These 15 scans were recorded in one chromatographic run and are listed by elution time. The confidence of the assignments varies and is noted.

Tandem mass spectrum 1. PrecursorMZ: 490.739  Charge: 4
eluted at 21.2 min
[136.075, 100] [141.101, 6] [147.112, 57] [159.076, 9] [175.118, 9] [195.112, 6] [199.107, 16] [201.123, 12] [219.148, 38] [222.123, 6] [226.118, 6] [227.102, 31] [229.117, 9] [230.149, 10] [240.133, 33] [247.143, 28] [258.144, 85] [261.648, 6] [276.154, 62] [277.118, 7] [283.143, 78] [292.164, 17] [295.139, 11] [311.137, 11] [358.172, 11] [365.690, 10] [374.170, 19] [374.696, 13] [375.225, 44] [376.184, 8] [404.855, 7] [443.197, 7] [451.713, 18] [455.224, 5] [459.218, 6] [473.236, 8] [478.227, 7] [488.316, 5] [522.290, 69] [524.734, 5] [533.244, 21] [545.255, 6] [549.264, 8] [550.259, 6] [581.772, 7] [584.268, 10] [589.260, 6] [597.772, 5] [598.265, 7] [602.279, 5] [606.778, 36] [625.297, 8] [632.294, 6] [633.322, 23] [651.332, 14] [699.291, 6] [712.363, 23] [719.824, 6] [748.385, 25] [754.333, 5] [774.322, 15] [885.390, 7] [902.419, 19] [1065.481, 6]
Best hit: [+57.0215]-FYKEETKNDPEFVEK
Certainty: 30%
Also possible: FYKE[+57.0215]ETKNDPEFVEK (25%); FYKEE[+57.0215]TKNDPEFVEK (10%); FYK[+57.0215]EETKNDPEFVEK (5%); other (30%)
Explained peaks, taking the likeliest candidate:
136.08: Imm-Y
147.11: y1
199.11: internal PE-28
201.12: internal VE-28
219.15: internal FV-28
227.10: internal PE
229.12: internal VE
230.15: internal TK
247.14: internal FV
258.14: y2-18
261.65: y4^2
276.15: y2
277.12: internal EF
292.16: internal YK
358.17: internal KND
365.69: y6-18^2
374.17: internal PEF
374.70: y6^2
375.23: y3
376.18: internal EFV
404.86: b9^3
455.22: internal KNDP
459.22: internal TKND
473.24: internal ETKN
522.29: y4
549.26: b8^2
597.77: b9-18^2
598.27: b9-17^2
602.28: internal PEFVE
606.78: b9^2
625.30: b4
633.32: y5-18
651.33: y5
719.82: b11^2
748.39: y6
754.33: b5

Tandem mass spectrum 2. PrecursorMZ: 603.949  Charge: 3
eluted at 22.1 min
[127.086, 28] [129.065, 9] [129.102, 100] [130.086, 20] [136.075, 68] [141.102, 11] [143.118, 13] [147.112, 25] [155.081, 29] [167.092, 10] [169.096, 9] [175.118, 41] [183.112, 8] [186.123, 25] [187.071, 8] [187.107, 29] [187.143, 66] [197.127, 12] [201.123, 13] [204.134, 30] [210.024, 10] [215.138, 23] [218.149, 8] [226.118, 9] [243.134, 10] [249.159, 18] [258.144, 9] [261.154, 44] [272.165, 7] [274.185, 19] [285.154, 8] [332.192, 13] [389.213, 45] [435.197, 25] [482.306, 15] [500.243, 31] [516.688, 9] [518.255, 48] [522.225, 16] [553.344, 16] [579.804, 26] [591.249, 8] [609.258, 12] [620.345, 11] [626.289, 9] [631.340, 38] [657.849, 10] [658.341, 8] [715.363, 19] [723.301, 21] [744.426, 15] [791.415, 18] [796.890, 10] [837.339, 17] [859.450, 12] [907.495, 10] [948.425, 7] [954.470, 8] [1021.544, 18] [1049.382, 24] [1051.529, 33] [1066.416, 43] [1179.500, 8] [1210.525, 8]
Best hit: RYDSSNNNDLIE[+57.0215]GAGK
Certainty: 60%
Also possible: other (40%)
Explained peaks:
129.10: y1-18
130.09: y1-17
136.08: Imm-Y
147.11: y1
186.12: y2-18
187.11: y2-17
204.13: y2
258.14: y3-17
332.19: y4
435.20: b3
500.24: y5-18
518.26: y5
522.23: b4
591.25: b5-18
609.26: b5
631.34: y6
723.30: b6
744.43: y7
837.34: b7
859.45: y8
1049.38: b9-17
1066.42: b9
1179.50: b10

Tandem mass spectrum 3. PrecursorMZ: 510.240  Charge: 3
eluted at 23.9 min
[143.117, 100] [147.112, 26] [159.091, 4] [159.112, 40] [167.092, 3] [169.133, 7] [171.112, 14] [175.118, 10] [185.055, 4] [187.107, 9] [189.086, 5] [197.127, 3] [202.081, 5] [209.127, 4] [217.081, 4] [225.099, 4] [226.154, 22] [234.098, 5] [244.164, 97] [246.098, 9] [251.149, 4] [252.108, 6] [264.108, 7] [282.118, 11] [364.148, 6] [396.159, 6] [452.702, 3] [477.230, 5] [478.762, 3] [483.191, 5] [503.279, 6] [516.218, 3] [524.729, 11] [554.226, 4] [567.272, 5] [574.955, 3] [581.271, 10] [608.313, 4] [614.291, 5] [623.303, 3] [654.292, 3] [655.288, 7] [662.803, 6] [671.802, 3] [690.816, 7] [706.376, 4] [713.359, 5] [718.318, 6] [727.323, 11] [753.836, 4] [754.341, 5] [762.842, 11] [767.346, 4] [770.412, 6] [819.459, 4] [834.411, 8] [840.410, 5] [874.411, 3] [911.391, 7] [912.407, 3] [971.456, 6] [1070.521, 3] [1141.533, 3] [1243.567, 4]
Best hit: SVSNDWEEH[+57.0215]AAVK
Certainty: 15%
Also possible: SVSNDWEE[+57.0215]HAAVK (5%); SVSNDWE[+57.0215]EHAAVK (5%); other (75%)
Explained peaks, taking the likeliest candidate:
147.11: y1
159.09: Imm-W
159.11: y3^2
187.11: b2
671.80: y11^2
840.41: y7

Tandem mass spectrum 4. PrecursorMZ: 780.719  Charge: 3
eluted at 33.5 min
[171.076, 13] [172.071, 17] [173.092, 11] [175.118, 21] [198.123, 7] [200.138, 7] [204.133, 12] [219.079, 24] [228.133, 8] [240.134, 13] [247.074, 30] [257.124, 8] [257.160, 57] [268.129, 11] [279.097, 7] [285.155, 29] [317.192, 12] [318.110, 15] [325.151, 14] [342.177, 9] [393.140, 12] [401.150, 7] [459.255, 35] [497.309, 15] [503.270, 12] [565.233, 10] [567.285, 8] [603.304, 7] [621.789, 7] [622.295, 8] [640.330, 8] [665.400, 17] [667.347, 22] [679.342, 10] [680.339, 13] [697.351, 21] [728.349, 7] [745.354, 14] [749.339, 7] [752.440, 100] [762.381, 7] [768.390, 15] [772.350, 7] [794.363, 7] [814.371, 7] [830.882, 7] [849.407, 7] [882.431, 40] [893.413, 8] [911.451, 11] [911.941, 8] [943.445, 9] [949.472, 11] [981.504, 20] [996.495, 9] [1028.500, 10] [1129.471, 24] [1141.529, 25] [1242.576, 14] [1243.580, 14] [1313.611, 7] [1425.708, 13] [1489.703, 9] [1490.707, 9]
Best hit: [+57.0215]-NLGITSAHPGLHM[+15.9949]SFTGSPGTGK
Certainty: 20%
Also possible: [+57.0215]-NLGITSAHP[+15.9949]GLHMSFTGSPGTGK (5%); other (75%)
Explained peaks, taking the likeliest candidate:
172.07: b1
173.09: y4-17^2
204.13: y2
257.16: a2
268.13: b2-17
285.16: b2
325.15: b3-17
342.18: b3
459.26: y5
603.30: y7
697.35: b7-17
745.35: b14^2
849.41: y17^2
911.45: y19-64^2
943.45: y19^2
996.50: y21-64^2
1028.50: y21^2
1425.71: y15-64
1489.70: b14
1490.71: b14+i

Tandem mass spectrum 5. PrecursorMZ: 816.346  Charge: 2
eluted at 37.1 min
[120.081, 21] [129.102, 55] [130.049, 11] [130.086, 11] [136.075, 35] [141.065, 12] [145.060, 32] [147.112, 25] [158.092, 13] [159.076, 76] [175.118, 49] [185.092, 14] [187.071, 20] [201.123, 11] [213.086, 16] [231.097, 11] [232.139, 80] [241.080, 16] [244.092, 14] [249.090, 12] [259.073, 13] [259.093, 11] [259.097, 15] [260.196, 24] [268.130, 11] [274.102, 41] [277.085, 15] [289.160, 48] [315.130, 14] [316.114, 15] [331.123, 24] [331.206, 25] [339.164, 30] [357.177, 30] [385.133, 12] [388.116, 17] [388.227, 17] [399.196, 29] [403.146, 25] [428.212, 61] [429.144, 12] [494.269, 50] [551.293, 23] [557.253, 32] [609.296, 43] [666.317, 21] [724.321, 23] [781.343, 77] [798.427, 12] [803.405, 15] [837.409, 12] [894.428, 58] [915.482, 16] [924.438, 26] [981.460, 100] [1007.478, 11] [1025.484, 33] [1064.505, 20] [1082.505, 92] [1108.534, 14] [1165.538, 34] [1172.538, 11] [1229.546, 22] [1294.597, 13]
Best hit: SGEEM[+15.9949]TSLD[+57.0215]DYVGR
Certainty: 50%
Also possible: SGEEM[+15.9949]TSLDD[+57.0215]YVGR (25%); other (25%)
Explained peaks, taking the likeliest candidate:
136.08: Imm-Y
145.06: b2
158.09: y1-17
159.08: internal GE-28
175.12: y1
187.07: internal GE
201.12: internal SL
231.10: internal EE-28
232.14: y2
241.08: internal EE-18
249.09: internal M[+15.9949]T
259.07: internal EM[+15.9949]-18
259.09: internal EE
274.10: b3
277.09: internal EM[+15.9949]
316.11: internal GEE
331.21: y3
385.13: b4-18
403.15: b4
494.27: y4
609.30: y5
781.34: y6
894.43: y7
981.46: y8
1064.51: y9-18
1082.51: y9
1165.54: y10-64
1229.55: y10

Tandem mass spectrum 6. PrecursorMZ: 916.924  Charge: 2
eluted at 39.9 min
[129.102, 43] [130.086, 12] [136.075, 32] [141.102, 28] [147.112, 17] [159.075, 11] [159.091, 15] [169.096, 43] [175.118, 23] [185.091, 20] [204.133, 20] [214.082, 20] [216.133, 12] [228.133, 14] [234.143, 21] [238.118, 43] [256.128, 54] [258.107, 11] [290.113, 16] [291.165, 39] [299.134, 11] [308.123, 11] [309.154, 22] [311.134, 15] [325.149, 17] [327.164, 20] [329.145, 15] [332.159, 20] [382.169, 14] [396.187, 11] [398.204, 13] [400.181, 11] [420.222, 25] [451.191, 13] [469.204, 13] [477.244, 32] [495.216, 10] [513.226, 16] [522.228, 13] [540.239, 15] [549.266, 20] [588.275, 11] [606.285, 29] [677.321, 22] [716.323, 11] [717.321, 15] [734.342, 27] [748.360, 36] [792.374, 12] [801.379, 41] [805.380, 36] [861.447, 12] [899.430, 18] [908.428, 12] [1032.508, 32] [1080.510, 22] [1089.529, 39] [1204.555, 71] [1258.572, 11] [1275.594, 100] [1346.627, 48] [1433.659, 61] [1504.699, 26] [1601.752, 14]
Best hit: GSSPASAADGNLAQE[+57.0215]WSK
Certainty: 70%
Also possible: other (30%)
Explained peaks:
129.10: y1-18
130.09: y1-17
141.10: internal PA-28
147.11: y1
159.08: internal AS
159.09: Imm-W
169.10: internal PA
185.09: internal SP
214.08: b3-18
216.13: y2-18
228.13: internal NL
234.14: y2
238.12: internal SPA-18
256.13: internal SPA
258.11: internal AAD
311.13: b4-18
327.16: internal PASA
329.15: b4
382.17: b5-18
398.20: internal PASAA
400.18: b5
420.22: y3
469.20: b6-18
513.23: internal PASAAD
540.24: b7-18
588.28: y4-18
606.29: y4
717.32: y5-17
734.34: y5
792.37: y15-18^2
801.38: y15^2
805.38: y6
1032.51: y8
1089.53: y9
1204.56: y10
1258.57: y11-17
1275.59: y11
1346.63: y12
1433.66: y13
1504.70: y14
1601.75: y15

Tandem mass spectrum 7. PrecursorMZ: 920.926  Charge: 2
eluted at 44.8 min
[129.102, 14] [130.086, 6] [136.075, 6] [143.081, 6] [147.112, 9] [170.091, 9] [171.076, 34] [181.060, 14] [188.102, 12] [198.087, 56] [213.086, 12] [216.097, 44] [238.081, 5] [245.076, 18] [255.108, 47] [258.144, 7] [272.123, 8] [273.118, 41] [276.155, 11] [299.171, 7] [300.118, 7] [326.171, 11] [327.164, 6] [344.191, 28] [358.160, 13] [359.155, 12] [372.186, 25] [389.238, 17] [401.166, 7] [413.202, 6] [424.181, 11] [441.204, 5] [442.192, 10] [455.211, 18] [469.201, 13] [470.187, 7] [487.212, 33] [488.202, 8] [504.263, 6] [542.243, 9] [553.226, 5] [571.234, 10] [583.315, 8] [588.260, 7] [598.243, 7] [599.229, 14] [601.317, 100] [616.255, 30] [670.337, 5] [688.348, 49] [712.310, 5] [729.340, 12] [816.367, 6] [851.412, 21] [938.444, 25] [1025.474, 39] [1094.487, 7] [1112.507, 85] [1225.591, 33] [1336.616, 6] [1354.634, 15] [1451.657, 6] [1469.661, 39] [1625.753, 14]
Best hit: [+57.0215]-ASGVDELSSSYSPDLEK
Certainty: 35%
Also possible: other (65%)
Explained peaks:
129.10: y1-18
130.09: y1-17
136.08: Imm-Y
147.11: y1
188.10: a2
198.09: b2-18
213.09: internal PD
216.10: b2
245.08: internal DE
255.11: b3-18
258.14: y2-18
272.12: internal GVD
273.12: b3
276.16: y2
300.12: internal SPD
326.17: internal PDL
344.19: a4
358.16: internal DEL
359.16: internal SGVD
372.19: b4
389.24: y3
401.17: internal GVDE
413.20: internal SPDL
455.21: internal PDLE
469.20: b5-18
487.21: b5
504.26: y4
588.26: a6
598.24: b6-18
601.32: y5
616.26: b6
670.34: y6-18
688.35: y6
729.34: b7
816.37: b8
851.41: y7
938.44: y8
1025.47: y9
1094.49: y10-18
1112.51: y10
1225.59: y11
1336.62: y12-18
1354.63: y12
1451.66: y13-18
1469.66: y13
1625.75: y15

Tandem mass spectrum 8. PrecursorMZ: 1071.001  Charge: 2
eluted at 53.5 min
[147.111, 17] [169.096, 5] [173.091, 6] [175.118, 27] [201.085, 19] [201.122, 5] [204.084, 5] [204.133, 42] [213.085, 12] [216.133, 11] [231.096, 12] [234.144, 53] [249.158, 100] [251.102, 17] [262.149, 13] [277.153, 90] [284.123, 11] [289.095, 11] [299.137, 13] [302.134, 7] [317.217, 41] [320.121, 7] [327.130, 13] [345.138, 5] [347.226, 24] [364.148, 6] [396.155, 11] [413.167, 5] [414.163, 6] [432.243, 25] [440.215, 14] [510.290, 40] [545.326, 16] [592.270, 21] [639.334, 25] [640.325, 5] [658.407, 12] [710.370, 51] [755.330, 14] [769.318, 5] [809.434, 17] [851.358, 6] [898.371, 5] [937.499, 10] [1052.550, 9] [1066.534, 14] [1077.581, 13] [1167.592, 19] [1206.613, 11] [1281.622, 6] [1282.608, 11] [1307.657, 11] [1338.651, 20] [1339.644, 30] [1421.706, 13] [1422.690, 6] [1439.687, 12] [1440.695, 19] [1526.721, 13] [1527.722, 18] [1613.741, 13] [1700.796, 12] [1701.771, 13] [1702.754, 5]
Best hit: IYYSSSTGN[+0.9840]TEQVAEYISK
Certainty: 45%
Also possible: IYYSSSTGNTEQVAEYISK at M+1 (15%); other (40%)
Explained peaks, taking the likeliest candidate:
147.11: y1
173.09: internal AE-28
201.09: internal AE
201.12: internal IS
213.09: internal TE-18
216.13: y2-18
231.10: internal TE
234.14: y2
249.16: a2
251.10: internal YS
277.15: b2
299.14: internal YY-28
327.13: internal YY
347.23: y3
364.15: internal AEY
396.16: internal YYS-18
414.16: internal YYS
440.22: b3
510.29: y4
639.33: y5
710.37: y6
809.43: y7
937.50: y8
1066.53: y9
1167.59: y10
1282.61: y11
1339.64: y12
1440.70: y13
1527.72: y14
1701.77: y16

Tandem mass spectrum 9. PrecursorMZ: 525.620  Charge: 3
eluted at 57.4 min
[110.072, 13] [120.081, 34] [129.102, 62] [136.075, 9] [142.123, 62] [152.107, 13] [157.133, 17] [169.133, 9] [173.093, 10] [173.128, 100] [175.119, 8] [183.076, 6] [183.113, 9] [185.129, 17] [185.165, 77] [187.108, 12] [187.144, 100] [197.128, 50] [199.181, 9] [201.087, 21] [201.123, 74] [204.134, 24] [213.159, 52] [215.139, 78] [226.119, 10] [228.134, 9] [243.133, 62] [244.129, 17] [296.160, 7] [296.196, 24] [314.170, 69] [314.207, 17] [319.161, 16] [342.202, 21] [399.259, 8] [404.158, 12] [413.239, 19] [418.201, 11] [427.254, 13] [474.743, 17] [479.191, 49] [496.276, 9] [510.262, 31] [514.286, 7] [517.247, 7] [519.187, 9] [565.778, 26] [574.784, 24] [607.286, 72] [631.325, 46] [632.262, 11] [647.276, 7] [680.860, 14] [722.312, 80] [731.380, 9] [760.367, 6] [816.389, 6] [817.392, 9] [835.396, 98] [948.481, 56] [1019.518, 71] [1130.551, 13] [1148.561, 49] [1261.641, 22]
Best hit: ITVLEALLDKC[+57.0215]DK[+57.0215]
Certainty: 60%
Also possible: ITVLEALLDKC[+57.0215]D[+57.0215]K (15%); other (25%)
Explained peaks, taking the likeliest candidate:
157.13: internal AL-28
173.09: internal EA-28
173.13: internal TV-28
183.08: internal EA-18
183.11: internal TV-18
185.13: internal AL
185.17: internal VL-28
187.11: y1-17
187.14: a2
197.13: b2-18
201.09: internal EA
201.12: internal TV
204.13: y1
213.16: internal VL
215.14: b2
243.13: internal LE
244.13: internal DK
296.16: internal LEA-18
296.20: b3-18
314.17: internal LEA
314.21: b3
319.16: y2
342.20: internal VLE
404.16: internal DKC[+57.0215]
413.24: internal VLEA
418.20: y6^2
427.25: internal LEAL
474.74: y7^2
479.19: y3
510.26: y8^2
517.25: internal LDKC[+57.0215]
519.19: internal DKC[+57.0215]D
565.78: y9-18^2
574.78: y9^2
607.29: y4
631.33: y10^2
680.86: y11^2
722.31: y5
731.38: y12^2
817.39: y6-18
835.40: y6
948.48: y7
1019.52: y8
1130.55: y9-18
1148.56: y9
1261.64: y10

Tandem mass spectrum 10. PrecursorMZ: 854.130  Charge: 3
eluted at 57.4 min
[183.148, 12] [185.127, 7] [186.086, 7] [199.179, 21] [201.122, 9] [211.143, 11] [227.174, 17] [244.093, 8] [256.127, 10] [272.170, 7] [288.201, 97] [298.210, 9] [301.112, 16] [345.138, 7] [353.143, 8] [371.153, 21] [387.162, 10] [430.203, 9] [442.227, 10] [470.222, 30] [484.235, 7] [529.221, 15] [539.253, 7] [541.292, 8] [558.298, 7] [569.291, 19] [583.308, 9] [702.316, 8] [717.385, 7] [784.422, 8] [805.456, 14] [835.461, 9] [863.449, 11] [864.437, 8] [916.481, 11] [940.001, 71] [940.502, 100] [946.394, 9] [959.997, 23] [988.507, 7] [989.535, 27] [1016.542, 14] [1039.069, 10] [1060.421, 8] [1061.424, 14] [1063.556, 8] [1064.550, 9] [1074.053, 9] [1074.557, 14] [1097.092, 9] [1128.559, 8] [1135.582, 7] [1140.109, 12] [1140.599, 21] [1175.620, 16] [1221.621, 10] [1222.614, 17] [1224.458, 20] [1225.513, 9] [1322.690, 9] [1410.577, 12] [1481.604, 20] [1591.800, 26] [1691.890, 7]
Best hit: not identified

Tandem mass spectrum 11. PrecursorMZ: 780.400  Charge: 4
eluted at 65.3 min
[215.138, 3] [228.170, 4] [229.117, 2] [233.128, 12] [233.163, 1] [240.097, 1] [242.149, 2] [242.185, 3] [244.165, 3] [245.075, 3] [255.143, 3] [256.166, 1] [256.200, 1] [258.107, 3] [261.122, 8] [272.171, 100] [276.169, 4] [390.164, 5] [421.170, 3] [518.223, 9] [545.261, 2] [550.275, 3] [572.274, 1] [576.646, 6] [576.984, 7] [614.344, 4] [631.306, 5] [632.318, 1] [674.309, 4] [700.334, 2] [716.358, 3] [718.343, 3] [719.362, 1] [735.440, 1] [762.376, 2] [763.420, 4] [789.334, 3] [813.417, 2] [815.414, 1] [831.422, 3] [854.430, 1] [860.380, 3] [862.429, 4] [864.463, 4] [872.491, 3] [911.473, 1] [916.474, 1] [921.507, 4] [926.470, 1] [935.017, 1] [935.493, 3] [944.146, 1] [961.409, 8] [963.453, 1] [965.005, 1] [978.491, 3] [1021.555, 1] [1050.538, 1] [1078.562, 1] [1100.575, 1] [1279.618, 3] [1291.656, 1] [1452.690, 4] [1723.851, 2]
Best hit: [+57.0215]-AIPYEQISLFKPVLDAMALTADEGTDPR
Certainty: 35%
Also possible: other (65%)
Explained peaks:
215.14: internal LT
229.12: internal LD
233.13: internal PY-28
240.10: internal EQ-18
242.15: b2
245.08: internal DE
255.14: y2-17
258.11: internal EQ
261.12: internal PY
272.17: y2
276.17: internal FK
390.16: internal PYE
421.17: internal YEQ
518.22: internal PYEQ
545.26: y5
631.31: b5
674.31: y6
763.42: b13-18^2
789.33: y7
854.43: b7-18
961.41: y9

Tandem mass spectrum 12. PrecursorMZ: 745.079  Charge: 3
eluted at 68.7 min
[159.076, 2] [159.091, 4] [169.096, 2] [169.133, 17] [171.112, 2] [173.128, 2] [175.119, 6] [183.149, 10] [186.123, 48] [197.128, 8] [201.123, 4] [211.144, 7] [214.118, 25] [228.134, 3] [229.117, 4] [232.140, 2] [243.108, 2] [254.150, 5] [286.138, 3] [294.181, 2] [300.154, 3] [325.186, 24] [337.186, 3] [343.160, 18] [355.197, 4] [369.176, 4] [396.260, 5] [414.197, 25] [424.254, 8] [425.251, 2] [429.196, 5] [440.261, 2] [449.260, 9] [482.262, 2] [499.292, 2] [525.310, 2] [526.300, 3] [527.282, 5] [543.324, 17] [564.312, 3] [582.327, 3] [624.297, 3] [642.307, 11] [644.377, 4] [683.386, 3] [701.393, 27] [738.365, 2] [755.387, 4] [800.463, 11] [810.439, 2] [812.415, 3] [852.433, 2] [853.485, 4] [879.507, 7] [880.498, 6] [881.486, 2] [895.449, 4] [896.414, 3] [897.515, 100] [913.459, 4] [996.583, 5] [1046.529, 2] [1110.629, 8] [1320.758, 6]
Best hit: [+57.0215]-GVEAIDLGTPINVPVGTPTLGR
Certainty: 70%
Also possible: other (30%)
Explained peaks:
159.08: internal GT
169.13: internal VP-28
171.11: internal LG
175.12: y1
183.15: internal PI-28
186.12: a2
197.13: internal VP
201.12: internal VE-28
211.14: internal PI
214.12: b2
228.13: internal IN
229.12: internal VE
232.14: y2
254.15: internal PVG
286.14: internal DLG
300.15: internal VEA
325.19: internal PIN
343.16: b3
355.20: internal PVGT
414.20: b4
424.25: internal PINV
429.20: internal EAID
449.26: y9^2
525.31: y5-18
526.30: y5-17
527.28: b5
543.32: y5
624.30: b6-18
642.31: b6
644.38: y6
683.39: y7-18
701.39: y7
755.39: b7
800.46: y8
812.42: b8
879.51: y9-18
895.45: b9-18
897.52: y9
913.46: b9
996.58: y10
1110.63: y11
1320.76: y13

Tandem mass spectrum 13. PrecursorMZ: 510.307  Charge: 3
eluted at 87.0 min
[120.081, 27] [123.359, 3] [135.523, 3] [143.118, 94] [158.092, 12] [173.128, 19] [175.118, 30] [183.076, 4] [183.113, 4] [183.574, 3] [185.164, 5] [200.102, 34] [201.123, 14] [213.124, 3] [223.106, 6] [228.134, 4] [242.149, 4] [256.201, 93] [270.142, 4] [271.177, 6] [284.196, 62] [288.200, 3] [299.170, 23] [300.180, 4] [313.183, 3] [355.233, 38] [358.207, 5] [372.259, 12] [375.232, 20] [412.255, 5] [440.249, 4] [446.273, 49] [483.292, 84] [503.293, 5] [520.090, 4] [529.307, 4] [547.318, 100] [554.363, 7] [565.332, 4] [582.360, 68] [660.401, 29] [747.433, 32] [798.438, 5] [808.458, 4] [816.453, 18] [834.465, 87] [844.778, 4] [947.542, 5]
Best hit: [+57.0215]-LIAQVISSLTASLR
Certainty: 75%
Also possible: other (25%)
Explained peaks:
143.12: a1
158.09: y1-17
173.13: internal IS-28
175.12: y1
183.11: internal IS-18
200.10: internal AQ
201.12: internal IS
228.13: internal QV
256.20: a2
271.18: y2-17
284.20: b2
288.20: y2
299.17: internal AQV
313.18: internal IAQ
355.23: b3
358.21: y3-17
375.23: y3
412.26: internal IAQV
446.27: y4
483.29: b4
529.31: y5-18
547.32: y5
554.36: a5
565.33: b5-17
582.36: b5
660.40: y6
747.43: y7
816.45: y8-18
834.47: y8
947.54: y9

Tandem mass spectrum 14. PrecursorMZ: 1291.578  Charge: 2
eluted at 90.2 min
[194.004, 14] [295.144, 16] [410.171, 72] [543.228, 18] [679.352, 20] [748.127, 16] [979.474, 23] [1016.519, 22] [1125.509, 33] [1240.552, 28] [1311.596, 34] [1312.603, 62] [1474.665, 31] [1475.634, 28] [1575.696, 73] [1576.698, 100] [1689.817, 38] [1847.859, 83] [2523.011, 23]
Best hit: FFDYYGTLTYADEW[+31.9898]VQSAFAR
Certainty: 35%
Also possible: other (65%)
Explained peaks:
295.14: b2
410.17: b3
679.35: y6
979.47: y8-17
1240.55: y10
1311.60: y11
1474.67: y12
1575.70: y13
1576.70: y13+i

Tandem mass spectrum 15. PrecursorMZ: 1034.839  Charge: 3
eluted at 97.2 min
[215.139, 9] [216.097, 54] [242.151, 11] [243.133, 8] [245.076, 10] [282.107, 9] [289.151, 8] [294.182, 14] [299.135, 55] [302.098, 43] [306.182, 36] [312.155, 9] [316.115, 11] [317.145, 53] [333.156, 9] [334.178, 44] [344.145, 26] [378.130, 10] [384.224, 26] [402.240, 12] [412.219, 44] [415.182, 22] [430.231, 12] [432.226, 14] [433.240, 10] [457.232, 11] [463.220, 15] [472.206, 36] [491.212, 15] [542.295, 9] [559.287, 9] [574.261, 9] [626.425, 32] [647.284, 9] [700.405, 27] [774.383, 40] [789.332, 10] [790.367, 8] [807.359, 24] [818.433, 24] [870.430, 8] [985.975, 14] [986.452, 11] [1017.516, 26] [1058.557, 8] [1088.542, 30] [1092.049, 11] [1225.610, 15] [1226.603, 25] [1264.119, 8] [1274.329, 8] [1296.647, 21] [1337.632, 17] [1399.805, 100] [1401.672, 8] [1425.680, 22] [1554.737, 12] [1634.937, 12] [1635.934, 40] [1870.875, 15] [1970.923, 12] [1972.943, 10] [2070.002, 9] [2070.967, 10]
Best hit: [+57.0215]-TGTLFDDIIVTDSLEEAHAFAQETFFK
Certainty: 75%
Also possible: other (25%)
Explained peaks:
216.10: b2
289.15: a3
294.18: y2
299.14: b3-18
317.15: b3
344.15: internal DDI
378.13: internal FDD
402.24: a4
412.22: b4-18
430.23: b4
457.23: internal DDII
542.30: y4
559.29: b5-18
789.33: b7-18
807.36: b7
870.43: y7
985.98: y17^2
1017.52: y8
1088.54: y9
1092.05: y19^2
1225.61: y10
1296.65: y11
1425.68: y12
1554.74: y13
1970.92: y17
2070.00: y18

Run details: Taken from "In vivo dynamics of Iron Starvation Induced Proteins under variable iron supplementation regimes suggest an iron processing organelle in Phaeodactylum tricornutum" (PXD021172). Organism: Phaeodactylum tricornutum. Cells grown in Mf medium, then 3 days iron-deficient ± 1 µM Ga(III)-DFCH; sonication with digitonin, acetone precipitation, trypsin digestion, ZipTip desalting; nanoLC C18 50 cm, 2 h gradient, Q Exactive Plus, HCD Top20 DDA. Experimental condition: material: cells. Proteolysis was carried out with trypsin. Measured on Q Exactive Plus.